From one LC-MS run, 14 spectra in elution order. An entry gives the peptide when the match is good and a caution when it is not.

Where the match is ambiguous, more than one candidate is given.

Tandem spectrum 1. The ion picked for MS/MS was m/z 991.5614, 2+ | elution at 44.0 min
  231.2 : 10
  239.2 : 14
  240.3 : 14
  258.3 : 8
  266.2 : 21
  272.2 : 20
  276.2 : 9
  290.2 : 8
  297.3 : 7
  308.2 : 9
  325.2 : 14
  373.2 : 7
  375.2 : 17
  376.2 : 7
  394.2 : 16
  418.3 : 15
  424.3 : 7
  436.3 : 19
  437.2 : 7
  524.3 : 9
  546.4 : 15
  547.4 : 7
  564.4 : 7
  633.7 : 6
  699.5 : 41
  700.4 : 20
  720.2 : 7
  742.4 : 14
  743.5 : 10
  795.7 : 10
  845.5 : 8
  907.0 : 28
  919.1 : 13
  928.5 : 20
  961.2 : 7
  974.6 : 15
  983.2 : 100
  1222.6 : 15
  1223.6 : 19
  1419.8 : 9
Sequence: (+42.01)-KHQKPVPALNQPGGIVEK [40%]; alternatively something unlisted [60%]
Fragment matches:
  231.2 : 10 unknown
  239.2 : 14 unknown
  240.3 : 14 unknown
  258.3 : 8 y2-H2O
  266.2 : 21 unknown
  272.2 : 20 unknown
  276.2 : 9 y2
  290.2 : 8 b2-H2O
  297.3 : 7 unknown
  308.2 : 9 b2
  325.2 : 14 unknown
  373.2 : 7 unknown
  375.2 : 17 y3
  376.2 : 7 unknown
  394.2 : 16 unknown
  418.3 : 15 b3-H2O
  424.3 : 7 unknown
  436.3 : 19 b3
  437.2 : 7 b3 13C
  524.3 : 9 unknown
  546.4 : 15 b4-H2O
  547.4 : 7 unknown
  564.4 : 7 b4
  633.7 : 6 unknown
  699.5 : 41 y7
  700.4 : 20 y7 13C
  720.2 : 7 unknown
  742.4 : 14 b6-H2O
  743.5 : 10 unknown
  795.7 : 10 unknown
  845.5 : 8 unknown
  907.0 : 28 unknown
  919.1 : 13 unknown
  928.5 : 20 b8
  961.2 : 7 unknown
  974.6 : 15 unknown
  983.2 : 100 unknown
  1222.6 : 15 y12
  1223.6 : 19 unknown
  1419.8 : 9 b13-H2O

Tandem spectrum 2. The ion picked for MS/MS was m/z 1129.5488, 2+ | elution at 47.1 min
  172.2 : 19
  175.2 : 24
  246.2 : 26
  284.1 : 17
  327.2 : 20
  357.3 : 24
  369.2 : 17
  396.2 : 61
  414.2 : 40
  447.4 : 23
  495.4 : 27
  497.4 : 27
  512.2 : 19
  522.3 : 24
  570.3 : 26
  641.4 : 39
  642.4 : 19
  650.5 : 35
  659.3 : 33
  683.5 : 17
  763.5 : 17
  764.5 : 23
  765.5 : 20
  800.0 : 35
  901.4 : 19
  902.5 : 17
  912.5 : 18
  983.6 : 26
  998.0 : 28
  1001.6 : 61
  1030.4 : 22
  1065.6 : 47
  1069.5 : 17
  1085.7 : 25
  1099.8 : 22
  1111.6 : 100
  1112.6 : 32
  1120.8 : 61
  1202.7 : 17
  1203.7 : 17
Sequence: QASGSVEPEGIHYHDKFEVK via the M+1 peak [90%]
Fragment matches:
  172.2 : 19 a2
  175.2 : 24 unknown
  246.2 : 26 y2
  284.1 : 17 unknown
  327.2 : 20 b4-NH3
  357.3 : 24 y3-H2O
  369.2 : 17 unknown
  396.2 : 61 unknown
  414.2 : 40 b5-NH3
  447.4 : 23 unknown
  495.4 : 27 unknown
  497.4 : 27 unknown
  512.2 : 19 b6-H2O
  522.3 : 24 y4
  570.3 : 26 unknown
  641.4 : 39 b7-H2O
  642.4 : 19 unknown
  650.5 : 35 y5
  659.3 : 33 b7
  683.5 : 17 unknown
  763.5 : 17 unknown
  764.5 : 23 unknown
  765.5 : 20 unknown
  800.0 : 35 y13 2+
  901.4 : 19 unknown
  902.5 : 17 y7
  912.5 : 18 unknown
  983.6 : 26 unknown
  998.0 : 28 unknown
  1001.6 : 61 unknown
  1030.4 : 22 unknown
  1065.6 : 47 y8
  1069.5 : 17 unknown
  1085.7 : 25 unknown
  1099.8 : 22 unknown
  1111.6 : 100 unknown
  1112.6 : 32 unknown
  1120.8 : 61 unknown
  1202.7 : 17 y9
  1203.7 : 17 unknown

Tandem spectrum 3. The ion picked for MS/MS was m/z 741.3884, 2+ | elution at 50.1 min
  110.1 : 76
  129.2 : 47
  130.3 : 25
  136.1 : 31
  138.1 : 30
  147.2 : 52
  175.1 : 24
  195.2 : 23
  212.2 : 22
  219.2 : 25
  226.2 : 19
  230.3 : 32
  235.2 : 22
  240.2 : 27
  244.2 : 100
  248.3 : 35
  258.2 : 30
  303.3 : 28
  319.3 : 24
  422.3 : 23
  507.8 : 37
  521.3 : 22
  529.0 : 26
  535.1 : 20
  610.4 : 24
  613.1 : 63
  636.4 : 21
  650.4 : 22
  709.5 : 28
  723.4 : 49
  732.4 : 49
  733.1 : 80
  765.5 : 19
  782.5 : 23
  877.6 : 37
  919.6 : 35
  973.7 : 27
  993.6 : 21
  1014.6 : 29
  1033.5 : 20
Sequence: QEPLHQVW(+31.99)LATK [90%]
Fragment matches:
  110.1 : 76 immonium H
  129.2 : 47 y1-H2O
  130.3 : 25 unknown
  136.1 : 31 unknown
  138.1 : 30 unknown
  147.2 : 52 y1
  175.1 : 24 unknown
  195.2 : 23 unknown
  212.2 : 22 unknown
  219.2 : 25 unknown
  226.2 : 19 unknown
  230.3 : 32 a2
  235.2 : 22 unknown
  240.2 : 27 b2-H2O
  244.2 : 100 unknown
  248.3 : 35 y2
  258.2 : 30 b2
  303.3 : 28 unknown
  319.3 : 24 y3
  422.3 : 23 unknown
  507.8 : 37 y8 2+
  521.3 : 22 unknown
  529.0 : 26 unknown
  535.1 : 20 unknown
  610.4 : 24 unknown
  613.1 : 63 y10 2+
  636.4 : 21 unknown
  650.4 : 22 y5
  709.5 : 28 unknown
  723.4 : 49 unknown
  732.4 : 49 prec-H2O 2+
  733.1 : 80 unknown
  765.5 : 19 unknown
  782.5 : 23 unknown
  877.6 : 37 y7
  919.6 : 35 unknown
  973.7 : 27 unknown
  993.6 : 21 unknown
  1014.6 : 29 y8
  1033.5 : 20 b8-NH3

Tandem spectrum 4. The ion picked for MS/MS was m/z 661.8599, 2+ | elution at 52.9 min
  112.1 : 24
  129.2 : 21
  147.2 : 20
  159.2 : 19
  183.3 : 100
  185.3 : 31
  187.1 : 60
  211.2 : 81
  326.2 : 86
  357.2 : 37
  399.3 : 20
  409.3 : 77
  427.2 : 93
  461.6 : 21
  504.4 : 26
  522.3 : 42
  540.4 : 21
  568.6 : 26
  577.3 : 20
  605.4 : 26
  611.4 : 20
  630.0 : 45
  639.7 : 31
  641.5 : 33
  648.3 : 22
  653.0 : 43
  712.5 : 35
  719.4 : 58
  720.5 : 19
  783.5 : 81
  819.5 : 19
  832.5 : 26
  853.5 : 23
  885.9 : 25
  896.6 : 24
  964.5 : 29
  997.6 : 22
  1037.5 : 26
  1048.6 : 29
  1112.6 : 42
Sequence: (+26.02)-LADTIAAHM(+15.99)PLK [85%]; alternatively something unlisted [15%]
Fragment matches:
  112.1 : 24 a1
  129.2 : 21 y1-H2O
  147.2 : 20 y1
  159.2 : 19 unknown
  183.3 : 100 a2
  185.3 : 31 unknown
  187.1 : 60 unknown
  211.2 : 81 b2
  326.2 : 86 b3
  357.2 : 37 y3
  399.3 : 20 a4
  409.3 : 77 b4-H2O
  427.2 : 93 b4
  461.6 : 21 unknown
  504.4 : 26 y4
  522.3 : 42 b5-H2O
  540.4 : 21 b5
  568.6 : 26 unknown
  577.3 : 20 unknown
  605.4 : 26 unknown
  611.4 : 20 b6
  630.0 : 45 unknown
  639.7 : 31 unknown
  641.5 : 33 y5
  648.3 : 22 unknown
  653.0 : 43 prec-H2O 2+
  712.5 : 35 y6
  719.4 : 58 unknown
  720.5 : 19 unknown
  783.5 : 81 y7
  819.5 : 19 b8
  832.5 : 26 unknown
  853.5 : 23 unknown
  885.9 : 25 unknown
  896.6 : 24 y8
  964.5 : 29 unknown
  997.6 : 22 y9
  1037.5 : 26 unknown
  1048.6 : 29 unknown
  1112.6 : 42 y10

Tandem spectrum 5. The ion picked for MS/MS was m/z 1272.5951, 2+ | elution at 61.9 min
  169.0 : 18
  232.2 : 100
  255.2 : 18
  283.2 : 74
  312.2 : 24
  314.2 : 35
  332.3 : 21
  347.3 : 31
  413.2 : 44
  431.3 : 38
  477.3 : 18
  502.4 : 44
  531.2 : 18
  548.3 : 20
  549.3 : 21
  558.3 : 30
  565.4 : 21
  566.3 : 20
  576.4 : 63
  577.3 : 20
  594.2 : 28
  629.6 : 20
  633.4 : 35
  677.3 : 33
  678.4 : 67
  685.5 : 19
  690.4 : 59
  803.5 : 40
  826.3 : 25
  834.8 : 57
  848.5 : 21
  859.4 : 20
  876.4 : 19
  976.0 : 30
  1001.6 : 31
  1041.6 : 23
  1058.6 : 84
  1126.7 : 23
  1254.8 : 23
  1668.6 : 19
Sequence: VTETYPANPN(-17.03)GSPDGITAVTTENGR [30%]; alternatively something unlisted [70%]
Fragment matches:
  169.0 : 18 unknown
  232.2 : 100 y2
  255.2 : 18 unknown
  283.2 : 74 unknown
  312.2 : 24 b3-H2O
  314.2 : 35 unknown
  332.3 : 21 unknown
  347.3 : 31 unknown
  413.2 : 44 b4-H2O
  431.3 : 38 b4
  477.3 : 18 unknown
  502.4 : 44 unknown
  531.2 : 18 unknown
  548.3 : 20 unknown
  549.3 : 21 unknown
  558.3 : 30 y5-H2O
  565.4 : 21 unknown
  566.3 : 20 unknown
  576.4 : 63 y5
  577.3 : 20 y5 13C
  594.2 : 28 b5
  629.6 : 20 unknown
  633.4 : 35 unknown
  677.3 : 33 y6
  678.4 : 67 unknown
  685.5 : 19 unknown
  690.4 : 59 unknown
  803.5 : 40 unknown
  826.3 : 25 unknown
  834.8 : 57 y17 2+
  848.5 : 21 a8
  859.4 : 20 b8-NH3
  876.4 : 19 b8
  976.0 : 30 y20 2+
  1001.6 : 31 unknown
  1041.6 : 23 unknown
  1058.6 : 84 unknown
  1126.7 : 23 unknown
  1254.8 : 23 unknown
  1668.6 : 19 y17

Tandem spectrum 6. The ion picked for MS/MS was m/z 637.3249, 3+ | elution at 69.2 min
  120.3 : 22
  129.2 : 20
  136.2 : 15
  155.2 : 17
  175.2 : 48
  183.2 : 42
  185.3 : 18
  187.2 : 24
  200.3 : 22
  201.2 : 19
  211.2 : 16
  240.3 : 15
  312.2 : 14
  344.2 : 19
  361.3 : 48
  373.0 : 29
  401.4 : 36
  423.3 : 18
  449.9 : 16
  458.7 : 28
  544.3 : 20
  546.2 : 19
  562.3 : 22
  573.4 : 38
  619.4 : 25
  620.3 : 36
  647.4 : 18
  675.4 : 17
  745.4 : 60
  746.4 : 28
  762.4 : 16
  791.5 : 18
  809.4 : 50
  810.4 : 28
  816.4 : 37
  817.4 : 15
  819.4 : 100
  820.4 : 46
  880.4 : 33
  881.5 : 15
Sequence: RGNFSLSGPLAGDTLTM(+15.99)R via the M+1 peak [99%]
Fragment matches:
  120.3 : 22 unknown
  129.2 : 20 a1
  136.2 : 15 unknown
  155.2 : 17 unknown
  175.2 : 48 y1
  183.2 : 42 unknown
  185.3 : 18 unknown
  187.2 : 24 unknown
  200.3 : 22 unknown
  201.2 : 19 unknown
  211.2 : 16 unknown
  240.3 : 15 unknown
  312.2 : 14 unknown
  344.2 : 19 unknown
  361.3 : 48 unknown
  373.0 : 29 unknown
  401.4 : 36 unknown
  423.3 : 18 y3
  449.9 : 16 b9-H2O 2+
  458.7 : 28 b9 2+
  544.3 : 20 b5-H2O
  546.2 : 19 y10 2+
  562.3 : 22 b5
  573.4 : 38 unknown
  619.4 : 25 y5-H2O
  620.3 : 36 y5-NH3
  647.4 : 18 a6
  675.4 : 17 b6
  745.4 : 60 b7-NH3
  746.4 : 28 b7-NH3 13C
  762.4 : 16 b7
  791.5 : 18 y15 2+
  809.4 : 50 y7
  810.4 : 28 y7 13C
  816.4 : 37 unknown
  817.4 : 15 unknown
  819.4 : 100 b8
  820.4 : 46 b8 13C
  880.4 : 33 y8
  881.5 : 15 y8 13C

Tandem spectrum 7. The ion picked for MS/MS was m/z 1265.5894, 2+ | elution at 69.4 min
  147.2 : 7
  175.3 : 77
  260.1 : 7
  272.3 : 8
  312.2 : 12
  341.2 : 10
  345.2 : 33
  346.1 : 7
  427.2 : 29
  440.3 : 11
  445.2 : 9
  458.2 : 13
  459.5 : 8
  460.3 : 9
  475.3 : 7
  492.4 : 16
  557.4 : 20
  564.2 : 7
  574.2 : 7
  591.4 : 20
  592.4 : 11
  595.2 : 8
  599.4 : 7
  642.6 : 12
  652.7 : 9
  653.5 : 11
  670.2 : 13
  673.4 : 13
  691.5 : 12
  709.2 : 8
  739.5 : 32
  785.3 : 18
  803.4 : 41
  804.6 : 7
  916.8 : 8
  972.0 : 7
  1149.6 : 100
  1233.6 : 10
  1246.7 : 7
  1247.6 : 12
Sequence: ETVDFVDNYDGTEKIPDVM(+15.99)PTK via the M+1 peak [90%]
Fragment matches:
  147.2 : 7 y1
  175.3 : 77 unknown
  260.1 : 7 unknown
  272.3 : 8 unknown
  312.2 : 12 b3-H2O
  341.2 : 10 unknown
  345.2 : 33 y3
  346.1 : 7 unknown
  427.2 : 29 b4-H2O
  440.3 : 11 unknown
  445.2 : 9 b4
  458.2 : 13 unknown
  459.5 : 8 unknown
  460.3 : 9 unknown
  475.3 : 7 y4-NH3
  492.4 : 16 y4
  557.4 : 20 unknown
  564.2 : 7 a5
  574.2 : 7 unknown
  591.4 : 20 y5
  592.4 : 11 b5
  595.2 : 8 unknown
  599.4 : 7 unknown
  642.6 : 12 unknown
  652.7 : 9 unknown
  653.5 : 11 unknown
  670.2 : 13 unknown
  673.4 : 13 b6-H2O
  691.5 : 12 b6
  709.2 : 8 unknown
  739.5 : 32 unknown
  785.3 : 18 unknown
  803.4 : 41 y7
  804.6 : 7 y7 13C
  916.8 : 8 unknown
  972.0 : 7 unknown
  1149.6 : 100 unknown
  1233.6 : 10 unknown
  1246.7 : 7 unknown
  1247.6 : 12 unknown

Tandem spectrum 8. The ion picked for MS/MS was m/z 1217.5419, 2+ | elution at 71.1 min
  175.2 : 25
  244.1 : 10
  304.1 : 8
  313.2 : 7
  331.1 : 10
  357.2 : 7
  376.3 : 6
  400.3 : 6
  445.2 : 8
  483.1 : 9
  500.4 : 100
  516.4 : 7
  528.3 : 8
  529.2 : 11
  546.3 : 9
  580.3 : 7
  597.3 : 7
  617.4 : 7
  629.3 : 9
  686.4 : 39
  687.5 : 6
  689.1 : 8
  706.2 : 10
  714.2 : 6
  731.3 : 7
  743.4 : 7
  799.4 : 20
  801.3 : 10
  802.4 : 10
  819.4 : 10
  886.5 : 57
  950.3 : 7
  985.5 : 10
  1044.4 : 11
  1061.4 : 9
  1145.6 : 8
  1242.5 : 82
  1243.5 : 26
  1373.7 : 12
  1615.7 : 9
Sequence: SN(+0.98)QNTC(+57.02)INQMPC(+57.02)VSLGEPVER [75%]; alternatively SNQ(+0.98)NTC(+57.02)INQMPC(+57.02)VSLGEPVER [20%]
Same sequence; the site is what is uncertain.
Fragment matches (best match):
  175.2 : 25 y1 or a2
  244.1 : 10 unknown
  304.1 : 8 y2
  313.2 : 7 b3-H2O
  331.1 : 10 b3
  357.2 : 7 unknown
  376.3 : 6 unknown
  400.3 : 6 unknown
  445.2 : 8 b4
  483.1 : 9 y4-NH3
  500.4 : 100 y4
  516.4 : 7 unknown
  528.3 : 8 b5-H2O
  529.2 : 11 b5-NH3
  546.3 : 9 b5
  580.3 : 7 unknown
  597.3 : 7 unknown
  617.4 : 7 unknown
  629.3 : 9 y5
  686.4 : 39 y6
  687.5 : 6 unknown
  689.1 : 8 b6-NH3
  706.2 : 10 b6
  714.2 : 6 unknown
  731.3 : 7 unknown
  743.4 : 7 unknown
  799.4 : 20 y7
  801.3 : 10 b7-H2O
  802.4 : 10 unknown
  819.4 : 10 b7
  886.5 : 57 y8
  950.3 : 7 unknown
  985.5 : 10 y9
  1044.4 : 11 b9-NH3
  1061.4 : 9 b9
  1145.6 : 8 y10
  1242.5 : 82 y11
  1243.5 : 26 y11 13C
  1373.7 : 12 y12
  1615.7 : 9 y14

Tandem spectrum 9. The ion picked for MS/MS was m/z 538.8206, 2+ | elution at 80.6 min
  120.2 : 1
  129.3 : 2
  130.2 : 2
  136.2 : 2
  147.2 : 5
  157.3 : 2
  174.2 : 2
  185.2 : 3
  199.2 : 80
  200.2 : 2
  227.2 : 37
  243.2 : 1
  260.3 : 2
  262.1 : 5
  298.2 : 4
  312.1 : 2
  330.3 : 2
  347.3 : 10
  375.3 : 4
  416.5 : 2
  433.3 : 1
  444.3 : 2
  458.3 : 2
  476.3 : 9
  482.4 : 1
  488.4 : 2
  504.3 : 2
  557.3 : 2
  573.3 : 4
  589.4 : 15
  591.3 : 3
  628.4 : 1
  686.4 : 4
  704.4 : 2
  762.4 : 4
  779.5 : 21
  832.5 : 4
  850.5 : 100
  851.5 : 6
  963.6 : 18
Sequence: LLAW(+3.99)LESIK [90%]
Fragment matches:
  120.2 : 1 unknown
  129.3 : 2 y1-H2O
  130.2 : 2 unknown
  136.2 : 2 unknown
  147.2 : 5 y1
  157.3 : 2 unknown
  174.2 : 2 unknown
  185.2 : 3 unknown
  199.2 : 80 a2
  200.2 : 2 unknown
  227.2 : 37 b2
  243.2 : 1 unknown
  260.3 : 2 y2
  262.1 : 5 unknown
  298.2 : 4 b3
  312.1 : 2 unknown
  330.3 : 2 unknown
  347.3 : 10 y3
  375.3 : 4 unknown
  416.5 : 2 unknown
  433.3 : 1 unknown
  444.3 : 2 unknown
  458.3 : 2 y4-H2O
  476.3 : 9 y4
  482.4 : 1 unknown
  488.4 : 2 b4
  504.3 : 2 unknown
  557.3 : 2 unknown
  573.3 : 4 unknown
  589.4 : 15 y5
  591.3 : 3 unknown
  628.4 : 1 unknown
  686.4 : 4 unknown
  704.4 : 2 unknown
  762.4 : 4 y6-NH3
  779.5 : 21 y6
  832.5 : 4 y7-H2O
  850.5 : 100 y7
  851.5 : 6 y7 13C
  963.6 : 18 y8

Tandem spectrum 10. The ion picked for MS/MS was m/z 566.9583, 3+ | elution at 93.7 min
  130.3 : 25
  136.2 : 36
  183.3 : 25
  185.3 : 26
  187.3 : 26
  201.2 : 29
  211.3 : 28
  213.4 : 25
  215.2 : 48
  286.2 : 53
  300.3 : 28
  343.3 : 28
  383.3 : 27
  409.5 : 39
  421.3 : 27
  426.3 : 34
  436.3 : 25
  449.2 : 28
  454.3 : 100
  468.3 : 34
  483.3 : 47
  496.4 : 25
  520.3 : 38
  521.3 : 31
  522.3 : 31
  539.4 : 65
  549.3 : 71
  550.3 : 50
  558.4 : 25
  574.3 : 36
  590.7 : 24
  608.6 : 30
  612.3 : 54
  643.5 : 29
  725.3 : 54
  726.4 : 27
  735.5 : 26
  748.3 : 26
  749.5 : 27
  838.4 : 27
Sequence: (+26.02)-MGAYAIDLLLEGHGGR [90%]
Fragment matches:
  130.3 : 25 unknown
  136.2 : 36 immonium Y
  183.3 : 25 unknown
  185.3 : 26 unknown
  187.3 : 26 a2
  201.2 : 29 unknown
  211.3 : 28 unknown
  213.4 : 25 unknown
  215.2 : 48 b2
  286.2 : 53 b3
  300.3 : 28 unknown
  343.3 : 28 unknown
  383.3 : 27 unknown
  409.5 : 39 unknown
  421.3 : 27 a4
  426.3 : 34 y4
  436.3 : 25 unknown
  449.2 : 28 b4
  454.3 : 100 unknown
  468.3 : 34 unknown
  483.3 : 47 y5
  496.4 : 25 unknown
  520.3 : 38 b5
  521.3 : 31 unknown
  522.3 : 31 unknown
  539.4 : 65 unknown
  549.3 : 71 unknown
  550.3 : 50 unknown
  558.4 : 25 unknown
  574.3 : 36 unknown
  590.7 : 24 y11 2+
  608.6 : 30 unknown
  612.3 : 54 y6
  643.5 : 29 unknown
  725.3 : 54 y7
  726.4 : 27 y7 13C
  735.5 : 26 unknown
  748.3 : 26 b7
  749.5 : 27 unknown
  838.4 : 27 y8

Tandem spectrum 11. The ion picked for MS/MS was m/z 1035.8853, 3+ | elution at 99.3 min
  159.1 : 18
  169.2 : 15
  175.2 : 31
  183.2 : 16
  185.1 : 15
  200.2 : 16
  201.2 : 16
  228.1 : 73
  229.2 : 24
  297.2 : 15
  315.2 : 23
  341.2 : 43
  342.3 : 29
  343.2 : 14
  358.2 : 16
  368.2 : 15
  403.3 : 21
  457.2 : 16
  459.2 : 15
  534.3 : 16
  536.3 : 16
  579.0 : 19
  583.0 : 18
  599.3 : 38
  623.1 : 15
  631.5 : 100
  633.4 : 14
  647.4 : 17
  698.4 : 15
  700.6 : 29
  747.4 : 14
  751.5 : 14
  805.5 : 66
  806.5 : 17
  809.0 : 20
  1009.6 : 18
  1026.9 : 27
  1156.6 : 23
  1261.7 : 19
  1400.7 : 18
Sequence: ASVGAPPDILGPLGQNWGLPPM(+15.99)DPHIIVAR via the M+1 peak [90%]
Fragment matches:
  159.1 : 18 unknown
  169.2 : 15 unknown
  175.2 : 31 y1
  183.2 : 16 unknown
  185.1 : 15 unknown
  200.2 : 16 unknown
  201.2 : 16 unknown
  228.1 : 73 y2-H2O
  229.2 : 24 unknown
  297.2 : 15 b4-H2O
  315.2 : 23 b4
  341.2 : 43 unknown
  342.3 : 29 unknown
  343.2 : 14 unknown
  358.2 : 16 a5
  368.2 : 15 b5-H2O
  403.3 : 21 y7 2+
  457.2 : 16 unknown
  459.2 : 15 unknown
  534.3 : 16 y9 2+
  536.3 : 16 unknown
  579.0 : 19 unknown
  583.0 : 18 y10 2+
  599.3 : 38 unknown
  623.1 : 15 unknown
  631.5 : 100 y11 2+
  633.4 : 14 unknown
  647.4 : 17 unknown
  698.4 : 15 unknown
  700.6 : 29 unknown
  747.4 : 14 unknown
  751.5 : 14 unknown
  805.5 : 66 y7
  806.5 : 17 y7 13C
  809.0 : 20 unknown
  1009.6 : 18 unknown
  1026.9 : 27 unknown
  1156.6 : 23 unknown
  1261.7 : 19 y11
  1400.7 : 18 unknown

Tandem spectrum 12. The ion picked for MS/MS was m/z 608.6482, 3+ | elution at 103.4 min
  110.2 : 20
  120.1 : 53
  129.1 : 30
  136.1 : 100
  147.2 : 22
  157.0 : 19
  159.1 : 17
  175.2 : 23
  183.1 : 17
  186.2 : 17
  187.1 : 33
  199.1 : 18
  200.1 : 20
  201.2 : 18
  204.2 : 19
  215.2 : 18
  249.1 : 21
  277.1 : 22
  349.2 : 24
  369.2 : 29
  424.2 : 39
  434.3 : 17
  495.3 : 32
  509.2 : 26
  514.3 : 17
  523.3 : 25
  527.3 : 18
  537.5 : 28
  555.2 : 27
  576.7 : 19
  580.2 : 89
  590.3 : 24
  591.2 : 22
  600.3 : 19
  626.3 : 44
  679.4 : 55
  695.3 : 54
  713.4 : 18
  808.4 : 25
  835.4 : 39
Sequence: (+26.02)-LNDWASIYGVVGVGYGK [60%]; alternatively (+26.02)-INDWASIYGVVGVGYGK [25%]
I/L variants: identical fragment masses.
Fragment matches (best match):
  110.2 : 20 unknown
  120.1 : 53 unknown
  129.1 : 30 y1-H2O
  136.1 : 100 immonium Y
  147.2 : 22 y1
  157.0 : 19 unknown
  159.1 : 17 immonium W
  175.2 : 23 unknown
  183.1 : 17 unknown
  186.2 : 17 y2-H2O
  187.1 : 33 y2-NH3
  199.1 : 18 unknown
  200.1 : 20 unknown
  201.2 : 18 unknown
  204.2 : 19 y2
  215.2 : 18 unknown
  249.1 : 21 unknown
  277.1 : 22 unknown
  349.2 : 24 y3-H2O
  369.2 : 29 b3
  424.2 : 39 y4
  434.3 : 17 unknown
  495.3 : 32 b8 2+
  509.2 : 26 unknown
  514.3 : 17 unknown
  523.3 : 25 y5
  527.3 : 18 unknown
  537.5 : 28 unknown
  555.2 : 27 b4
  576.7 : 19 unknown
  580.2 : 89 y6
  590.3 : 24 unknown
  591.2 : 22 unknown
  600.3 : 19 y12 2+
  626.3 : 44 b5
  679.4 : 55 y7
  695.3 : 54 b6-H2O
  713.4 : 18 b6
  808.4 : 25 b7-H2O
  835.4 : 39 y9

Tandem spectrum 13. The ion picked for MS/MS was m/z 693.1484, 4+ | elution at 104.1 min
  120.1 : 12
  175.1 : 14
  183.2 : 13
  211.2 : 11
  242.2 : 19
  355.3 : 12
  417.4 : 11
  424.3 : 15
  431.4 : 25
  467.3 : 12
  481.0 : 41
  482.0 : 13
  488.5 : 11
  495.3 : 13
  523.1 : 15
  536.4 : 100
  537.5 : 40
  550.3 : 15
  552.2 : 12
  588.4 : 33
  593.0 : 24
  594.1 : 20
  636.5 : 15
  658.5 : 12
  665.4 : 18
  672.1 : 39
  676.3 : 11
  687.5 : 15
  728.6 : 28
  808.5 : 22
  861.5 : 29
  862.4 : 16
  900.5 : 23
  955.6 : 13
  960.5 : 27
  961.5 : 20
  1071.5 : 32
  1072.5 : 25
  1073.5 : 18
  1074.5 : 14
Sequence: LPAHM(+15.99)VPVVLLQLASLPLSAN(+0.98)GKLDR [95%]
Fragment matches:
  120.1 : 12 unknown
  175.1 : 14 y1
  183.2 : 13 a2
  211.2 : 11 b2
  242.2 : 19 unknown
  355.3 : 12 unknown
  417.4 : 11 unknown
  424.3 : 15 unknown
  431.4 : 25 b8 2+ or y8 2+
  467.3 : 12 unknown
  481.0 : 41 b9 2+
  482.0 : 13 unknown
  488.5 : 11 unknown
  495.3 : 13 unknown
  523.1 : 15 unknown
  536.4 : 100 y10 2+
  537.5 : 40 unknown
  550.3 : 15 unknown
  552.2 : 12 unknown
  588.4 : 33 y5
  593.0 : 24 y11 2+
  594.1 : 20 unknown
  636.5 : 15 y12 2+
  658.5 : 12 unknown
  665.4 : 18 b6
  672.1 : 39 y13 2+
  676.3 : 11 unknown
  687.5 : 15 unknown
  728.6 : 28 y14 2+
  808.5 : 22 unknown
  861.5 : 29 y8 or b8
  862.4 : 16 unknown
  900.5 : 23 unknown
  955.6 : 13 unknown
  960.5 : 27 b9
  961.5 : 20 b9 13C
  1071.5 : 32 y10
  1072.5 : 25 y10 13C
  1073.5 : 18 unknown
  1074.5 : 14 unknown

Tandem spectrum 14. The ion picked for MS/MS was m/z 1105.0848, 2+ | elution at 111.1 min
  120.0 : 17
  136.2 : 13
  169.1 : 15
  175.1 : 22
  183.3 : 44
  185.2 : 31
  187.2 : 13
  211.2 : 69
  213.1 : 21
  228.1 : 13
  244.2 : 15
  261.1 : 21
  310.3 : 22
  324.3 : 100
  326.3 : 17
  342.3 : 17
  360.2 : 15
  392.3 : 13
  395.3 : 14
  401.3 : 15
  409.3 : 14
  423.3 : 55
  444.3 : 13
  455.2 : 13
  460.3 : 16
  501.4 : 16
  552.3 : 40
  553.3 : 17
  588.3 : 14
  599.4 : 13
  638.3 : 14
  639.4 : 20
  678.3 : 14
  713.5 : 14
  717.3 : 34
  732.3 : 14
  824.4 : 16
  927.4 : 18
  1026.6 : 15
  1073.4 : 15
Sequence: (+26.02)-AILVESGQPVEFDEPLVVIE [40%]; alternatively something unlisted [60%]
Fragment matches:
  120.0 : 17 immonium F
  136.2 : 13 unknown
  169.1 : 15 unknown
  175.1 : 22 unknown
  183.3 : 44 a2
  185.2 : 31 unknown
  187.2 : 13 unknown
  211.2 : 69 b2
  213.1 : 21 unknown
  228.1 : 13 unknown
  244.2 : 15 unknown
  261.1 : 21 y2
  310.3 : 22 unknown
  324.3 : 100 b3
  326.3 : 17 unknown
  342.3 : 17 y3-H2O
  360.2 : 15 y3
  392.3 : 13 unknown
  395.3 : 14 a4
  401.3 : 15 unknown
  409.3 : 14 unknown
  423.3 : 55 b4
  444.3 : 13 unknown
  455.2 : 13 unknown
  460.3 : 16 unknown
  501.4 : 16 unknown
  552.3 : 40 b5
  553.3 : 17 b5 13C
  588.3 : 14 unknown
  599.4 : 13 unknown
  638.3 : 14 unknown
  639.4 : 20 b6
  678.3 : 14 b7-H2O
  713.5 : 14 unknown
  717.3 : 34 unknown
  732.3 : 14 unknown
  824.4 : 16 b8
  927.4 : 18 unknown
  1026.6 : 15 unknown
  1073.4 : 15 unknown

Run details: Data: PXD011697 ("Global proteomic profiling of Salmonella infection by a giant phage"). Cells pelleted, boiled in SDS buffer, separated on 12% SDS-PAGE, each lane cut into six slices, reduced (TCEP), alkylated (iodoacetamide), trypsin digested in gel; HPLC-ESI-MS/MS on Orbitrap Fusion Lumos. Experimental condition: organism: Salmonella enterica serovar Typhimurium; material: cells; medium: M9CA medium with glucose. The digestion used trypsin. Instrument used: Orbitrap Fusion Lumos. Expect fragment mass errors of up to 0.5 m/z.